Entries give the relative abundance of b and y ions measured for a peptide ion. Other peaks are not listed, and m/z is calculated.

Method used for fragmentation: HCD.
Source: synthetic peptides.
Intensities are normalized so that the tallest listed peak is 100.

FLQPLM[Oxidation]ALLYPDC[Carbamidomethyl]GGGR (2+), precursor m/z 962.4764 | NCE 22
261.1598 | 9 "b2"
346.1833 | 2 "y4"
389.2183 | 32 "b3"
506.2140 | 7 "y5"
599.3552 | 4 "b5"
621.2409 | 1 "y6"
718.2937 | 86 "y7"
746.3906 | 8 "b6"
768.3709 | 100 "y14 2+"
817.4277 | 8 "b7"
832.4001 | 44 "y15 2+"
881.3571 | 57 "y8"
888.9422 | 2 "y16 2+"
930.5117 | 22 "b8"
994.4411 | 28 "y9"
1043.5958 | 28 "b9"
1107.5251 | 13 "y10"
1178.5623 | 12 "y11"
1206.6592 | 34 "b10"
1325.5977 | 7 "y12"
1418.7389 | 1 "b12"
1438.6818 | 2 "y13"
1535.7345 | 51 "y14"

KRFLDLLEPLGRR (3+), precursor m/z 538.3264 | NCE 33
175.1190 | 27 "y1"
285.2033 | 3 "b2"
299.6928 | 100 "y5 2+"
330.6950 | 3 "b5 2+"
364.2141 | 7 "y6 2+"
387.2371 | 7 "b6 2+"
388.2415 | 6 "y3"
420.7561 | 3 "y7 2+"
443.7791 | 5 "b7 2+"
477.2982 | 57 "y8 2+"
501.3256 | 4 "y4"
508.3004 | 10 "b8 2+"
534.8116 | 3 "y9 2+"
556.8268 | 3 "b9 2+"
591.3537 | 2 "y10 2+"
598.3784 | 28 "y5"
660.3828 | 36 "b5"
664.8879 | 9 "y11 2+"
719.9301 | 7 "b12 2+"
727.4210 | 6 "y6"
773.4669 | 12 "b6"
886.5509 | 6 "b7"
1015.5935 | 20 "b8"

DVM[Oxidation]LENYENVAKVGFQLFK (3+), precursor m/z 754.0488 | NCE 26
147.1128 | 3 "y1"
215.1026 | 20 "b2"
294.1812 | 6 "y2"
362.1380 | 63 "b3"
407.2653 | 2 "y3"
475.2221 | 9 "b4"
483.7922 | 2 "y8 2+"
519.3107 | 3 "y9 2+"
535.3239 | 1 "y4"
568.8450 | 1 "y10 2+"
604.2647 | 7 "b5"
625.8664 | 5 "y11 2+"
682.3923 | 3 "y5"
690.3877 | 9 "y12 2+"
718.3076 | 1 "b6"
739.4138 | 15 "y6"
771.9194 | 17 "y13 2+"
828.9409 | 56 "y14 2+"
838.4822 | 8 "y7"
881.3710 | 2 "b7"
893.4622 | 95 "y15 2+"
950.0042 | 100 "y16 2+"
966.5771 | 5 "y8"
1023.5219 | 47 "y17 2+"
1037.6143 | 8 "y9"
1136.6826 | 1 "y10"
1250.7256 | 2 "y11"

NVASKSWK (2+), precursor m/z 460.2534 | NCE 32
147.1128 | 25 "y1"
214.1186 | 23 "b2"
285.1557 | 5 "b3"
333.1921 | 11 "y2"
353.6978 | 7 "y6 2+"
403.2320 | 11 "y7 2+"
420.2242 | 16 "y3"
548.3191 | 4 "y4"
635.3511 | 21 "y5"
706.3882 | 100 "y6"
805.4567 | 5 "y7"

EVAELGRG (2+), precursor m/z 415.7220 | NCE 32
229.1183 | 7 "b2"
232.1404 | 3 "y2"
289.1619 | 39 "y3"
300.1554 | 2 "b3"
402.2459 | 77 "y4"
531.2885 | 39 "y5"
602.3256 | 100 "y6"
701.3940 | 3 "y7"

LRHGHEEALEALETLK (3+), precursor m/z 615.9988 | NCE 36
147.1128 | 33 "y1"
260.1969 | 17 "y2"
270.1924 | 13 "b2"
301.1695 | 33 "b5 2+"
361.2445 | 22 "y3"
365.6908 | 63 "b6 2+"
407.2514 | 5 "b3"
430.2121 | 96 "b7 2+"
464.2728 | 18 "b4"
465.7307 | 100 "b8 2+"
490.2871 | 14 "y4"
522.2727 | 20 "b9 2+"
586.7940 | 55 "b10 2+"
601.3317 | 34 "b5"
603.3712 | 13 "y5"
622.3126 | 73 "b11 2+"
674.4083 | 26 "y6"
678.8546 | 11 "b12 2+"
730.3743 | 9 "b6"
743.3759 | 6 "b13 2+"
803.4509 | 31 "y7"
859.4169 | 10 "b7"
916.5350 | 13 "y8"
930.4540 | 12 "b8"
987.5721 | 12 "y9"
1043.5381 | 4 "b9"
1116.6146 | 6 "y10"
1172.5807 | 6 "b10"
1243.6178 | 5 "b11"

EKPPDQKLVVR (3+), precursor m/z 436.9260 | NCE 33
175.1190 | 16 "y1"
274.1874 | 8 "y2"
307.7210 | 1 "y5 2+"
371.7503 | 4 "y6 2+"
373.2558 | 19 "y3"
429.2638 | 5 "y7 2+"
477.7902 | 43 "y8 2+"
486.3398 | 30 "y4"
526.3166 | 100 "y9 2+"
567.2773 | 3 "b5"
614.4348 | 9 "y5"
742.4934 | 8 "y6"
857.5203 | 7 "y7"
954.5731 | 14 "y8"

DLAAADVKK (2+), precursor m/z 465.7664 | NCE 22
147.1128 | 7 "y1"
229.1183 | 81 "b2"
275.2078 | 4 "y2"
300.1554 | 35 "b3"
316.1923 | 1 "y6 2+"
351.7109 | 32 "y7 2+"
371.1925 | 10 "b4"
374.2762 | 8 "y3"
408.2529 | 18 "y8 2+"
442.2296 | 3 "b5"
489.3031 | 8 "y4"
557.2566 | 4 "b6"
560.3402 | 25 "y5"
631.3774 | 50 "y6"
656.3250 | 3 "b7"
702.4145 | 100 "y7"

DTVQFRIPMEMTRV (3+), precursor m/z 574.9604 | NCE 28
118.0863 | 2 "y1"
217.0819 | 17 "b2"
316.1503 | 3 "b3"
374.1928 | 6 "b6 2+"
375.2350 | 3 "y3"
430.7349 | 1 "b7 2+"
432.2093 | 18 "y7 2+"
444.2089 | 2 "b4"
479.2613 | 2 "b8 2+"
506.2755 | 7 "y4"
566.8019 | 12 "y9 2+"
635.3181 | 11 "y5"
640.3361 | 62 "y10 2+"
704.3654 | 100 "y11 2+"
747.3784 | 6 "b6"
753.8996 | 46 "y12 2+"
766.3586 | 5 "y6"
860.4625 | 8 "b7"
863.4114 | 13 "y7"

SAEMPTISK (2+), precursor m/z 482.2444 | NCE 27
147.1128 | 6 "y1"
159.0764 | 65 "b2"
234.1448 | 12 "y2"
273.1683 | 21 "y5 2+"
288.1190 | 48 "b3"
338.6885 | 2 "y6 2+"
347.2289 | 7 "y3"
403.2098 | 1 "y7 2+"
419.1595 | 3 "b4"
448.2766 | 4 "y4"
545.3293 | 100 "y5"
676.3698 | 53 "y6"
805.4124 | 83 "y7"
876.4495 | 5 "y8"